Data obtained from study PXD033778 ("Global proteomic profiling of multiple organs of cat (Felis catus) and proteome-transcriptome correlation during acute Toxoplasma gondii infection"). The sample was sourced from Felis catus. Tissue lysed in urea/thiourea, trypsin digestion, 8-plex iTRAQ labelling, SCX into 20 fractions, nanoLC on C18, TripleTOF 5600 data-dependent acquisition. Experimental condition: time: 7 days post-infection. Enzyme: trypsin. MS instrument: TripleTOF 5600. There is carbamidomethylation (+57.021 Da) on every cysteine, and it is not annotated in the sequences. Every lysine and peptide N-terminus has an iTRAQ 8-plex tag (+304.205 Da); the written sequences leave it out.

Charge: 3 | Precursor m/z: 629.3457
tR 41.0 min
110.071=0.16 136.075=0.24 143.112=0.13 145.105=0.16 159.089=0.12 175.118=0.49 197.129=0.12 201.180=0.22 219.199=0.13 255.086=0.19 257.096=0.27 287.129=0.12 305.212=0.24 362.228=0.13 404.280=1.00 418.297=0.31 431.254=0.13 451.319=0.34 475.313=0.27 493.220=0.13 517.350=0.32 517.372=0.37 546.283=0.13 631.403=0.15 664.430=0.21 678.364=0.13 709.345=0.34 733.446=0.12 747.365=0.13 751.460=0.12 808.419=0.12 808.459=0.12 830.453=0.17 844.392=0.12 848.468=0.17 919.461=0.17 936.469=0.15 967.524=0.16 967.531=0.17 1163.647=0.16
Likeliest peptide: VLFSQAQVYELER
Reliability: near certain
Chemical formula: C79[13C]7H136N21[15N]O25
Explained intensity: 41%
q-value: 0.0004
Observed mass: 1885.015 Da
Residues whose order the peaks leave open: L2-F3, Q5-A6, E10-E12
Matched peaks:
110.071=0.16[?] 136.075=0.24[imm. Y] 143.112=0.13[?] 145.105=0.16[?] 159.089=0.12[?] 175.118=0.49[y1] 197.129=0.12[?] 201.180=0.22[?] 219.199=0.13[?] 255.086=0.19[?] 257.096=0.27[?] 287.129=0.12[y2-NH3] 305.212=0.24[intact tag] 362.228=0.13[?] 404.280=1.00[b1] 418.297=0.31[?] 431.254=0.13[?] 451.319=0.34[?] 475.313=0.27[?] 493.220=0.13[?] 517.350=0.32[?] 517.372=0.37[?] 546.283=0.13[y4] 631.403=0.15[?] 664.430=0.21[b3] 678.364=0.13[?] 709.345=0.34[y5] 733.446=0.12[b4-H2O] 747.365=0.13[?] 751.460=0.12[b4] 808.419=0.12[y6] 808.459=0.12[?] 830.453=0.17[?] 844.392=0.12[?] 848.468=0.17[?] 919.461=0.17[y7-NH3] 936.469=0.15[y7] 967.524=0.16[?] 967.531=0.17[?] 1163.647=0.16[?]